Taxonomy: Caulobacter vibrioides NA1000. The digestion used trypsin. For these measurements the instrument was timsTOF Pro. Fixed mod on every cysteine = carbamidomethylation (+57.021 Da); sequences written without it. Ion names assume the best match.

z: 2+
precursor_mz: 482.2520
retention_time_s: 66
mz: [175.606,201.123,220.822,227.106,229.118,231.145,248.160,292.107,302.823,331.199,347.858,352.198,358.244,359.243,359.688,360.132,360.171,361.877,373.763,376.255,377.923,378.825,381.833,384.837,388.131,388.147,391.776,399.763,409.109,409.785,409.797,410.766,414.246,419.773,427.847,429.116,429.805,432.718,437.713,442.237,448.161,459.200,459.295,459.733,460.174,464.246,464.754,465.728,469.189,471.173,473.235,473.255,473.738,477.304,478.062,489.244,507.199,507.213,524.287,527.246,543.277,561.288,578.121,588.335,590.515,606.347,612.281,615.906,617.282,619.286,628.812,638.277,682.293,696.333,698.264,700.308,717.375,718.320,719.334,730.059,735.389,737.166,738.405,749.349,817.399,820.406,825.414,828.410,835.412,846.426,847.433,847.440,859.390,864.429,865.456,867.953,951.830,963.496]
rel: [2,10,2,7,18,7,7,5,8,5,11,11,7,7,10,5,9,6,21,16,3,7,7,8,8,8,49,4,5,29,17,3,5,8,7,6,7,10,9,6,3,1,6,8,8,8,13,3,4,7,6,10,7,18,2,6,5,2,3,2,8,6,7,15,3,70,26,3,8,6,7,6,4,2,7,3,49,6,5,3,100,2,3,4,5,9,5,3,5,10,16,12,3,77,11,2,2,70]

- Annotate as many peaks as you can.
  y6 735.39
y7 864.43
y5 606.35
precursor 963.50
y6-H2O 717.38
b2 229.12
y4 477.30
y3 376.26
y5-H2O 588.34
a2 201.12
y6-NH3 2+ 359.69
y7 2+ 432.72
y7-H2O 846.43
precursor-H2O 2+ 473.26
y2 248.16
precursor-NH3 2+ 473.74
y3-H2O 358.24
y4-H2O 459.30
int(TKT) 331.20
b7 817.40
b4-H2O 469.19

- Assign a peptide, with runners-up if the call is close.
  VEEETKTK [0.99]

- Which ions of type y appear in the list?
  y2, y3, y4, y5, y6 and y7.

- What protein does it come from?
  Co-chaperonin GroES (groES, B8H164), residues 15 to 22.

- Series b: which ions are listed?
  b2 and b7.

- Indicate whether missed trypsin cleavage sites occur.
  Count: 1. Location: after K6.